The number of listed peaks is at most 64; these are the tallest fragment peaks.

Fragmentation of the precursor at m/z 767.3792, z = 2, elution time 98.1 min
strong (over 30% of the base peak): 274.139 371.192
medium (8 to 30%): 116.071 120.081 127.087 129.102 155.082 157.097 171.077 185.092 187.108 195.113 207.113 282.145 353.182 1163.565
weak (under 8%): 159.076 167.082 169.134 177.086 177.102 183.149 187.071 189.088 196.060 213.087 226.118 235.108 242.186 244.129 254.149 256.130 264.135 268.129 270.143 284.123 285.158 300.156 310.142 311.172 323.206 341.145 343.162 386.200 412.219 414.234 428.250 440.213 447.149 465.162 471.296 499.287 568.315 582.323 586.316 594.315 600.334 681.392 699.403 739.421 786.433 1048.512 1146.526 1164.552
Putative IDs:
1. LKGEATVSFDDPPSA (highly likely)
Modified residues: none | Molecular formula: C67H104N16O25 | Theoretical neutral mass: 1532.7359 Da | Matched intensity: 67% | Bond coverage: 9 of 14 | From protein: RNA-binding protein FUS (FUS, P35637) | Protein positions: 333-347 | Peptide ends: one end was not made by the enzyme
Ions assigned: y4 371.192, y3 274.139, PS internal 185.092, imm F 120.081, SF-28 internal 207.113, PP internal 195.113, y4-18 353.182, b11 1163.565, VS internal 187.108, PS-28 internal 157.097, PPS internal 282.145, b7 699.403, y2 177.086, PS-18 internal 167.082, SF internal 235.108, y2-18 159.076, b6-18 582.323, SFDD internal 465.162, GE internal 187.071, b5 499.287, b7-18 681.392, DP internal 213.087, y3-18 256.130, b8 786.433, b2 242.186, b6 600.334, DPP internal 310.142, b4 428.250, b11-17 1146.526, PPS-18 internal 264.135, KGEA internal 386.200, a5 471.296

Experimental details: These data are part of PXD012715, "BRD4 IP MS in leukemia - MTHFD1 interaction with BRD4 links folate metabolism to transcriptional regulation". The sample was obtained from Homo sapiens. Peptides were produced with trypsin as the protease. Spectra were recorded on Q Exactive using HCD fragmentation.